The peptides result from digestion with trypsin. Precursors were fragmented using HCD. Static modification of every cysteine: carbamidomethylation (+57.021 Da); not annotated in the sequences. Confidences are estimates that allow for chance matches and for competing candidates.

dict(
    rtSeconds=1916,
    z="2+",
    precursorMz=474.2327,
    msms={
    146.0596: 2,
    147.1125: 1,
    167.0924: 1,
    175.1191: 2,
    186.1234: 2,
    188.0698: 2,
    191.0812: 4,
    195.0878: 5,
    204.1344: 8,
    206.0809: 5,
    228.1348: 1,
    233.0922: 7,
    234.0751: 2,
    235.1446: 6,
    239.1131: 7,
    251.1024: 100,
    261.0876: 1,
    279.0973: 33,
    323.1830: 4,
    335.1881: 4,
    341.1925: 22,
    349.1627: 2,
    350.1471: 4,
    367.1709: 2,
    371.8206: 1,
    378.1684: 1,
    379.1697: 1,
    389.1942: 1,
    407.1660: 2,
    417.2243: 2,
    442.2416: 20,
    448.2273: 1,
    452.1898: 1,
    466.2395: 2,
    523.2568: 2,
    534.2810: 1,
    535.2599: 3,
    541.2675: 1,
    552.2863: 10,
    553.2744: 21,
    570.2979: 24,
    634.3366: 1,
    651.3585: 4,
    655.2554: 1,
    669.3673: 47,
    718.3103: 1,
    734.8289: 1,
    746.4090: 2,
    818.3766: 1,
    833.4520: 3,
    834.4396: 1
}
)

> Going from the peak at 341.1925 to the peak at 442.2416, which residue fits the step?
Observed difference: 101.0491. Matching residue: threonine (T). Residue mass: 101.0477.

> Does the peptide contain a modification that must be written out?
No, nothing to report.

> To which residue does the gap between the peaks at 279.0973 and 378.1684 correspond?
For a gap of 99.0711, the match is valine (V), with residue mass 99.0684.

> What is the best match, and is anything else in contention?
DYVQTHGK
Match probability: 99%

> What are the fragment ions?
147.1125 is y1 | 204.1344 is y2 | 341.1925 is y3 | 442.2416 is y4 | 570.2979 is y5 | 669.3673 is y6 | 335.1881 is y6 2+ | 279.0973 is b2 | 378.1684 is b3 | 186.1234 is y2-H2O | 323.1830 is y3-H2O | 552.2863 is y5-H2O | 553.2744 is y5-NH3 | 651.3585 is y6-H2O | 261.0876 is b2-H2O | 251.1024 is a2 | 167.0924 is HG-CO internal | 195.0878 is HG internal | 228.1348 is VQ internal | 239.1131 is TH internal | 349.1627 is QTH-H2O internal | 367.1709 is QTH internal | 466.2395 is VQTH internal